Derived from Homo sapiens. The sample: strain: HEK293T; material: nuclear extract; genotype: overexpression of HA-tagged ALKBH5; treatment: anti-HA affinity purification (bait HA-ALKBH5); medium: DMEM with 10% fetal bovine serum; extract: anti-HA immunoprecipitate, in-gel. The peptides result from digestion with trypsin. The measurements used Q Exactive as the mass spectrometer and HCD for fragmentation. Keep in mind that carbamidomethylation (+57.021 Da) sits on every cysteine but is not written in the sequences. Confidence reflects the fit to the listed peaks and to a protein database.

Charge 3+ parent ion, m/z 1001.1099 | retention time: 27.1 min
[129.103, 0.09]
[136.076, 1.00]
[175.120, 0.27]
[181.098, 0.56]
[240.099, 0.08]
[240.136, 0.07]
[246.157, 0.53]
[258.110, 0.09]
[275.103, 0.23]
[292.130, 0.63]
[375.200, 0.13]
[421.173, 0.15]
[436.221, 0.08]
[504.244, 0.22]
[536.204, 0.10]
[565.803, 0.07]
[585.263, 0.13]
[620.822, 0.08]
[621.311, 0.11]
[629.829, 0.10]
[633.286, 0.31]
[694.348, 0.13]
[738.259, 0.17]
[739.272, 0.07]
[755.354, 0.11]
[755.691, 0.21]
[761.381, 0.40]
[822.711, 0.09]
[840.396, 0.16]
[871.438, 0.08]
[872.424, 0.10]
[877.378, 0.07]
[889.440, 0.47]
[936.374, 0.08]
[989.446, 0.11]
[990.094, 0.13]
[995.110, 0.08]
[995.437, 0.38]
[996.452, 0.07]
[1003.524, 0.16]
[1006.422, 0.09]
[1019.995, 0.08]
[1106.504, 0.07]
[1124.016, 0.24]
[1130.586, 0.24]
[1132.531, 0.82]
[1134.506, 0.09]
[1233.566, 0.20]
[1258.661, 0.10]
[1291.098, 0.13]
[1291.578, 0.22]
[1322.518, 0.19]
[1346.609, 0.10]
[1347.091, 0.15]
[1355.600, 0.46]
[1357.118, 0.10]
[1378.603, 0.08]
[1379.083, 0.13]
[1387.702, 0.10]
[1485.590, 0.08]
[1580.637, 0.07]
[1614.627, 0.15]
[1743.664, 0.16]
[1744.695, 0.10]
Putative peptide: YQEDSDPERSDYEEQQLQKEEEAR (near certain)
Chemical formula: C123H185N35O53 | Error: +7.4 ppm | Explained intensity: 77% | Organism: Homo sapiens | Neutral mass: 3000.308 Da
Fragment assignments: [(136.08, "immonium Y"), (175.12, "y1"), (240.10, "internal-QE-18"), (246.16, "y2"), (258.11, "internal-QE"), (275.10, "b2-17"), (292.13, "b2"), (375.20, "y3"), (421.17, "b3"), (436.22, "y7-18(2+)"), (504.24, "y4"), (536.20, "b4"), (565.80, "y9(2+)"), (585.26, "internal-PERSD"), (620.82, "y10-18(2+)"), (621.31, "y10-17(2+)"), (629.83, "y10(2+)"), (633.29, "y5"), (694.35, "y11(2+)"), (738.26, "b6"), (761.38, "y6"), (840.40, "y13(2+)"), (871.44, "y7-18"), (872.42, "y7-17"), (889.44, "y7"), (936.37, "b15(2+)"), (995.11, "precursor-18(3+)"), (995.44, "precursor-17(3+)"), (1124.02, "y18-17(2+)"), (1130.59, "y9"), (1132.53, "y18(2+)"), (1233.57, "y20(2+)"), (1258.66, "y10"), (1322.52, "b11"), (1346.61, "y22-18(2+)"), (1347.09, "y22-17(2+)"), (1355.60, "y22(2+)"), (1378.60, "b22(2+)"), (1387.70, "y11"), (1485.59, "b12"), (1614.63, "b13"), (1743.66, "b14")]